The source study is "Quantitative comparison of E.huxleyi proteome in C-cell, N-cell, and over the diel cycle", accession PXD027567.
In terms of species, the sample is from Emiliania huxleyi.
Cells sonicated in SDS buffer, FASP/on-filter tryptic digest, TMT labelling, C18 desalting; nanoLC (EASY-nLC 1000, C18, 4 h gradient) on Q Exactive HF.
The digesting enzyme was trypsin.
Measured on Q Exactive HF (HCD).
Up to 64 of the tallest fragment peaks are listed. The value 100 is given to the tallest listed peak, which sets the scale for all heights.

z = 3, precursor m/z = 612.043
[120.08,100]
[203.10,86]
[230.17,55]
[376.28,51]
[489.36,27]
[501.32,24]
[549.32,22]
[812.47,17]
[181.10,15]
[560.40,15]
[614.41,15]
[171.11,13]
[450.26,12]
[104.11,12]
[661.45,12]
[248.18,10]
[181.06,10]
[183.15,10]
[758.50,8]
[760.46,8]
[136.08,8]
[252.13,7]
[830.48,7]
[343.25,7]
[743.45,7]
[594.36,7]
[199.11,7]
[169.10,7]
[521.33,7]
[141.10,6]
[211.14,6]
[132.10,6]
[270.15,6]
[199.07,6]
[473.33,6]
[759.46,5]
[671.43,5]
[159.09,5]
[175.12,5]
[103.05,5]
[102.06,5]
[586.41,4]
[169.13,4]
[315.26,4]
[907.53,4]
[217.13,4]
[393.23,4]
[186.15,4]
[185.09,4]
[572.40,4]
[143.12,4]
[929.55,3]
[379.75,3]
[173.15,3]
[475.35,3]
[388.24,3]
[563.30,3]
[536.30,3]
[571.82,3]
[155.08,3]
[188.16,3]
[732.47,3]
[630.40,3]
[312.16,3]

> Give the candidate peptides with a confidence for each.
[+229.1629]-TGLLESVFPTALK[+229.1629] - 99%

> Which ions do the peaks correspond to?
120.08 -> imm. F; 230.17 -> intact tag; 376.28 -> y1; 489.36 -> y2; 501.32 -> b3; 812.47 -> b6-H2O; 181.10 -> int(PT-H2O); 560.40 -> y3; 614.41 -> b4; 171.11 -> int(GL); 661.45 -> y4; 758.50 -> y5; 252.13 -> int(PTA-H2O); 830.48 -> b6; 743.45 -> b5; 199.11 -> int(PT); 270.15 -> int(PTA); 473.33 -> a3; 102.06 -> imm. E; 586.41 -> a4; 143.12 -> int(GL-CO); 929.55 -> b7; 379.75 -> y5^2; 388.24 -> b2

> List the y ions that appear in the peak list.
y1, y2, y3, y4 and y5.

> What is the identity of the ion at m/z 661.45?
Peak m/z 661.45 -> y4: the last 4 residues (TALK), charge 1+.

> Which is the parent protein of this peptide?
C2 domain-containing protein (EMIHUDRAFT_111026, R1FHL7), residues 811 to 823.